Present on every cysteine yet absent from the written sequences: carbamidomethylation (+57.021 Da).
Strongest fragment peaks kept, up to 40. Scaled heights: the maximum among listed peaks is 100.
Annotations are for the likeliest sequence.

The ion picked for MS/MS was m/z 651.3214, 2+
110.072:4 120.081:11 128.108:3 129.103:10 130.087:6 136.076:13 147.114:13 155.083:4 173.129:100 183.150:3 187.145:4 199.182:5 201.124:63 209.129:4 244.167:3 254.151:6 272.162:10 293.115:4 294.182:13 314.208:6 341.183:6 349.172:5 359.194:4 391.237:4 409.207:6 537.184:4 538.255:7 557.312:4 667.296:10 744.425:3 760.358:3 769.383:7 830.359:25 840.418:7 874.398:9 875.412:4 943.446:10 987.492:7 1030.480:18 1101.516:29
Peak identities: {"y1": 147.114, "y2": 294.182, "y3": 409.207, "y4": 538.255, "y5": 667.296, "y6": 830.359, "y7": 943.446, "y8": 1030.480, "y9": 1101.516, "b2": 201.124, "b3": 272.162, "b4": 359.194, "y1-H2O": 129.103, "y1-NH3": 130.087, "b3-H2O": 254.151, "b4-H2O": 341.183, "b8-H2O": 875.412, "a2": 173.129, "a3": 244.167, "internal-YE": 293.115, "internal-YEED": 537.184, "imm. F": 120.081, "imm. Y": 136.076}
Candidate: SLASLYEEDFK, probability 99%
Intensity explained: 82% | Cleavages seen: 9 of 10 | Protein match: Probable cysteine--tRNA ligase, mitochondrial (CARS2, Q9HA77) | Taxon: Homo sapiens | Residues whose order the peaks leave open: S1-L2

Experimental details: organism=Homo sapiens. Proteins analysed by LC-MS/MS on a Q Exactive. Sample details: method: Q Exactive, LC-MS/MS. Precursor fragmentation: HCD.